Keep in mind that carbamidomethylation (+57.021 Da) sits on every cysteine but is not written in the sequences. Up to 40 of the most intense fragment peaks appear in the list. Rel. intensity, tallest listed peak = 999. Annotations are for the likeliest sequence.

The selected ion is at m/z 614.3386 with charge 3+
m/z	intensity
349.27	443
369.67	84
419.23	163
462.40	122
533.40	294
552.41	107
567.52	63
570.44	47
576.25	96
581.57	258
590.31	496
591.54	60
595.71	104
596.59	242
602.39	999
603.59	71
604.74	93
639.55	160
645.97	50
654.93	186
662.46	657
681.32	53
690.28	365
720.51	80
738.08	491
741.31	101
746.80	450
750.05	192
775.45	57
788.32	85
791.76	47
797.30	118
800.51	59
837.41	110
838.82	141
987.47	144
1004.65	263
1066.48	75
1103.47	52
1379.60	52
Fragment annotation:
* 349.27 = y3
* 419.23 = b8^2+
* 462.40 = y4
* 533.40 = y5
* 552.41 = y10^2+
* 581.57 = b11-H2O^2+
* 590.31 = b11^2+
* 639.55 = b6
* 645.97 = b12-H2O^2+
* 654.93 = b12^2+
* 662.46 = y6
* 681.32 = b13-H2O^2+
* 690.28 = b13^2+
* 720.51 = b7-H2O
* 738.08 = b14-H2O^2+
* 746.80 = b14^2+
* 750.05 = y14^2+
* 775.45 = y7
* 797.30 = b15^2+
* 800.51 = y15^2+
* 837.41 = b8
* 1004.65 = y9
* 1066.48 = b10
Rank 1: QITPAQVVDNIEALTTK (0.99)
Calculated mass: 1839.9942 Da; Intensity explained: 68%; Cleavages seen: 11 of 16; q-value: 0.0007; Specificity: one end was not made by the enzyme; Residues whose order the peaks leave open: Q1-I2, P4-Q6, D9-N10, T16-K17

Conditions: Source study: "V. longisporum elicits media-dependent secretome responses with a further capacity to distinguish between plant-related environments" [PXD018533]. The sample material stems from Verticillium longisporum. Conditions of this sample: strain: Vl43; material: culture supernatant (exoproteome); medium: simulated xylem medium; time: 4 days in test medium after 4 days pre-culture. Digestion of the proteins employed trypsin. The measurements used LTQ Orbitrap Velos as the mass spectrometer and CID for fragmentation. MS2 resolution: low (0.5 m/z tolerance).